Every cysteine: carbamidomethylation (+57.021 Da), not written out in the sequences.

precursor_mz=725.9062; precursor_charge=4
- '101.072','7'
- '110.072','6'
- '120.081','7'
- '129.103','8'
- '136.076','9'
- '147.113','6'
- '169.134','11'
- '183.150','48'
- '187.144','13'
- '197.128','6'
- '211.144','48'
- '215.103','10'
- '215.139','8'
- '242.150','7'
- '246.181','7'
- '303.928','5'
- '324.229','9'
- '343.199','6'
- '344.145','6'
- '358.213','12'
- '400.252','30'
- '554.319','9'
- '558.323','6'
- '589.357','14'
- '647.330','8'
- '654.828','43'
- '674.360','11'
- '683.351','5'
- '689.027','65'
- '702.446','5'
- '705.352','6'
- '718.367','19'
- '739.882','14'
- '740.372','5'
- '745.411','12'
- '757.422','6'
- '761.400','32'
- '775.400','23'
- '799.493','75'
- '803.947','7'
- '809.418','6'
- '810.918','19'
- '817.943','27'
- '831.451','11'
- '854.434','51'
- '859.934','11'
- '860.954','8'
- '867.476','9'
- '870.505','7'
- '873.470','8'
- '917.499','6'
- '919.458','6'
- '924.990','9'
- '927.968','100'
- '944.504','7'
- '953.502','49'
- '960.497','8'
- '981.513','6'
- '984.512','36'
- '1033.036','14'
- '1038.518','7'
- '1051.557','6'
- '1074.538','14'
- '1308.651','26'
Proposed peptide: AVHHLQLAALDSHGAIVDGPVPITIEVK
Probability correct: 90%
Modifications: none; Molecular formula: C131H214N36O38; Mass error: +1.3 ppm; Bonds covered: 11 of 27; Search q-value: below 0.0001; Protein: Cadherin-17 (Cdh17, Q9R100); Species: Mus musculus
Identified fragments:
- '101.072','7' = immonium Q
- '110.072','6' = immonium H
- '120.081','7' = n/a
- '129.103','8' = y1-H2O
- '136.076','9' = n/a
- '147.113','6' = y1
- '169.134','11' = n/a
- '183.150','48' = n/a
- '187.144','13' = n/a
- '197.128','6' = n/a
- '211.144','48' = n/a
- '215.103','10' = n/a
- '215.139','8' = n/a
- '242.150','7' = internal GAI
- '246.181','7' = y2
- '303.928','5' = n/a
- '324.229','9' = n/a
- '343.199','6' = n/a
- '344.145','6' = n/a
- '358.213','12' = n/a
- '400.252','30' = y7++
- '554.319','9' = internal PITIE
- '558.323','6' = n/a
- '589.357','14' = y5
- '647.330','8' = n/a
- '654.828','43' = n/a
- '674.360','11' = n/a
- '683.351','5' = n/a
- '689.027','65' = n/a
- '702.446','5' = y6
- '705.352','6' = n/a
- '718.367','19' = n/a
- '739.882','14' = n/a
- '740.372','5' = n/a
- '745.411','12' = n/a
- '757.422','6' = n/a
- '761.400','32' = b15++
- '775.400','23' = n/a
- '799.493','75' = y7
- '803.947','7' = n/a
- '809.418','6' = n/a
- '810.918','19' = n/a
- '817.943','27' = b16++
- '831.451','11' = n/a
- '854.434','51' = n/a
- '859.934','11' = n/a
- '860.954','8' = n/a
- '867.476','9' = b17++
- '870.505','7' = b8
- '873.470','8' = n/a
- '917.499','6' = n/a
- '919.458','6' = n/a
- '924.990','9' = b18++
- '927.968','100' = n/a
- '944.504','7' = b19-H2O++
- '953.502','49' = b19++
- '960.497','8' = n/a
- '981.513','6' = n/a
- '984.512','36' = n/a
- '1033.036','14' = n/a
- '1038.518','7' = n/a
- '1051.557','6' = b21++
- '1074.538','14' = n/a
- '1308.651','26' = n/a
Probable co-eluting peptide: IPIFSAAGLPHNEIAAQICR/3 at m/z 726.72, with b2 at 211.144, b3 at 324.229, y5 at 647.330, y6 at 718.367, b8 at 757.422, y7 at 831.451, y8 at 960.497, y9 at 1074.538, y11 at 1308.651

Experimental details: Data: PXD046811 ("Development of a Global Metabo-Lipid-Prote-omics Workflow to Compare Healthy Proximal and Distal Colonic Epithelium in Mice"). organism=Mus musculus. Sample conditions: genotype: wild type; health: healthy. Digestion protease: trypsin. Instrument = Q Exactive HF-X; fragmentation = HCD.